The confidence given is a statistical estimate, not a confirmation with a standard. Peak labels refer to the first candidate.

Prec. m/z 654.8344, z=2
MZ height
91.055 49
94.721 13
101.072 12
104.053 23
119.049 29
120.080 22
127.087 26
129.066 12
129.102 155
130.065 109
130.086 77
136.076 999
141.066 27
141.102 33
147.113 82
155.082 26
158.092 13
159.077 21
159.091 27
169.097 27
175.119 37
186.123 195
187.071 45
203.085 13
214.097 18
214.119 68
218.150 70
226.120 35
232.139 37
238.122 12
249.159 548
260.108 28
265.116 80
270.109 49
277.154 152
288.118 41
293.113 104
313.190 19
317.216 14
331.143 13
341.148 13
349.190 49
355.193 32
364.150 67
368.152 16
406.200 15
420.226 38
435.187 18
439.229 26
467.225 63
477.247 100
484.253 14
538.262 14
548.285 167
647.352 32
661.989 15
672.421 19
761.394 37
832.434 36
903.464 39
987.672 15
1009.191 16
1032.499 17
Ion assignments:
y1 147.113
y2 218.150
y3 349.190
y4 420.226
y5 477.247
y6 548.285
y7 647.352
y10 903.464
y11 1032.499
b2 277.154
b3 406.200
y1-H2O 129.102
y1-NH3 130.086
a2 249.159
internal AG-CO 101.072
internal AG 129.066
internal NV-CO 186.123
internal AM 203.085
internal NV 214.119
internal GAM 260.108
internal YE-CO 265.116
internal YE 293.113
internal AGAM 331.143
internal YEA 364.150
internal YEAA 435.187
imm. M 104.053
imm. Y 136.076
Candidate: IYEAANVAGAMAK
Reliability: confident, 99%
Alternative assignments: none found
PTMs: none | Calculated monoisotopic mass: 1307.6544 Da | Precursor error: -0.1 ppm | Intensity explained: 75% | Bonds covered: 9 of 12 | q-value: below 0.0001 | Protein: Mannose-6-phosphate isomerase (manA, A0A0B6AJS0) | Position in protein: 323-335 | Species: Priestia megaterium

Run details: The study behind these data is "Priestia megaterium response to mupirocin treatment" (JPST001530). Species sampled: Priestia megaterium NBRC 15308 = ATCC 14581. Conditions of this sample: strain: NBRC 15308 (ATCC 14581). Cleaved with trypsin. Recorded on Q Exactive.